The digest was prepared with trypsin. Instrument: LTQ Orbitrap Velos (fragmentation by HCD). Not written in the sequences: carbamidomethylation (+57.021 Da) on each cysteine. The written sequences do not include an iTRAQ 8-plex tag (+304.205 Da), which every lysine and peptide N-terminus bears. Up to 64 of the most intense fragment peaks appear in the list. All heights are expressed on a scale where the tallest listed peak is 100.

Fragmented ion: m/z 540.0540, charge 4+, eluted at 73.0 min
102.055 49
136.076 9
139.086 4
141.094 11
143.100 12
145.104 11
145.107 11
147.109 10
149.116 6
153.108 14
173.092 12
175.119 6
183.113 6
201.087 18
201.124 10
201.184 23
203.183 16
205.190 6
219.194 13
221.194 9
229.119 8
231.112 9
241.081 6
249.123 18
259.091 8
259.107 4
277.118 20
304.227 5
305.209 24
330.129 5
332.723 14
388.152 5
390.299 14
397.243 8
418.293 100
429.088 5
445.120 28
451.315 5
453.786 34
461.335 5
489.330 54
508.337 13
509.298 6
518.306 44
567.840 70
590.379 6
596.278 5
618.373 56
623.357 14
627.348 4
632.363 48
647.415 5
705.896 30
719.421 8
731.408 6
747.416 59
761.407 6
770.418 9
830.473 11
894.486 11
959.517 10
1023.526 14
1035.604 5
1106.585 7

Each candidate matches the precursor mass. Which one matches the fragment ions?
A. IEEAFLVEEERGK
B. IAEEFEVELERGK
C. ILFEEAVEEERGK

Choice B, IAEEFEVELERGK. Matched b and y ions per candidate: 9 for A, 17 for B and 5 for C.

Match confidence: almost certain, 99%
Fragment matches:
418.293 b(1)
567.840 y(7)++
747.416 b(4)
618.373 b(3)
489.330 b(2)
102.055 immonium E
632.363 y(8)++
518.306 y(6)++
453.786 y(5)++
705.896 y(9)++
305.209 intact tag
277.118 internal EF
201.087 internal AE
249.123 internal EF-CO
1023.526 b(6)
623.357 y(8)-H2O++
390.299 a(1)
332.723 y(3)++
508.337 y(2)
173.092 internal AE-CO
894.486 b(5)
201.124 internal EV-CO
770.418 y(10)++
719.421 a(4)
229.119 internal EV
397.243 y(4)++
259.091 internal EE
509.298 y(6)-H2O++
590.379 a(3)
761.407 y(10)-H2O++
241.081 internal EE-H2O
330.129 internal AEE
451.315 y(1)
647.415 y(3)-NH3
1035.604 y(6)
461.335 a(2)
259.107 internal EF-H2O